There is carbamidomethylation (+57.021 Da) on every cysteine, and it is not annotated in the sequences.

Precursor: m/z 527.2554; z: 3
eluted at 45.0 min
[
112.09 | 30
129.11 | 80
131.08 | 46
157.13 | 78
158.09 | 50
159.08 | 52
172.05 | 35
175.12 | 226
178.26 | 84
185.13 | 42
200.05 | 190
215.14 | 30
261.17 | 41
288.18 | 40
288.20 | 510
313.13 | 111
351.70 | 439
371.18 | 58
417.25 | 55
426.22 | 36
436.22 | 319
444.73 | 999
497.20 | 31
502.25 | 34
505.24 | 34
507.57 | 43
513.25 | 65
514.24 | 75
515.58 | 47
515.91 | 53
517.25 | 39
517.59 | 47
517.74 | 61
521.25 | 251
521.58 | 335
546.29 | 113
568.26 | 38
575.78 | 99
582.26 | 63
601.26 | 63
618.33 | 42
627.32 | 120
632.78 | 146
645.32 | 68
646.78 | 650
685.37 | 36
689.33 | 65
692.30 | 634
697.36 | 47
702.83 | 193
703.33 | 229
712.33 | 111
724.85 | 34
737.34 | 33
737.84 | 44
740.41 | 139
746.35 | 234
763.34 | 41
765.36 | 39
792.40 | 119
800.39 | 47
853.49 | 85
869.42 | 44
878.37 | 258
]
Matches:
1. ASDRFDADREELR, almost certain, 99%
Mods: none; Calculated mass: 1578.7386 Da; Share of listed intensity explained: 71%; Backbone bonds with an ion: 10 of 12; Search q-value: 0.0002; Protein: Hypothetical conserved protein (RHE_CH01732, Q2K9F9); Position in protein: 92-104; Neutral mass: 1578.744 Da; Residues whose order the peaks leave open: A1-S2, D3-R4
Peak identities: immonium R-17 = 112.09; a2 = 131.08; y1-17 = 158.09; b2 = 159.08; y1 = 175.12; y2 = 288.20; y5^2 = 351.70; y3 = 417.25; y7-17^2 = 436.22; y7^2 = 444.73; y8^2 = 502.25; b9^2 = 517.74; precursor-18^3 = 521.25; precursor-17^3 = 521.58; y4 = 546.29; y9^2 = 575.78; b10^2 = 582.26; y10-17^2 = 645.32; b11^2 = 646.78; y5-17 = 685.37; b6 = 692.30; y11-17^2 = 702.83; b12^2 = 703.33; y12-17^2 = 746.35; b7 = 763.34; y6-17 = 800.39; b8 = 878.37

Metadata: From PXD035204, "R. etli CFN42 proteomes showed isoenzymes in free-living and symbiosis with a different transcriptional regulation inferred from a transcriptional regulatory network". The sample was taken from Rhizobium etli CFN 42. The sample: strain: CFN42; material: bacteroids from root nodules; setting: symbiosis with Phaseolus vulgaris; time: 18 days post-inoculation. Cleaved with trypsin. The instrument was LTQ, and the fragmentation method was HCD.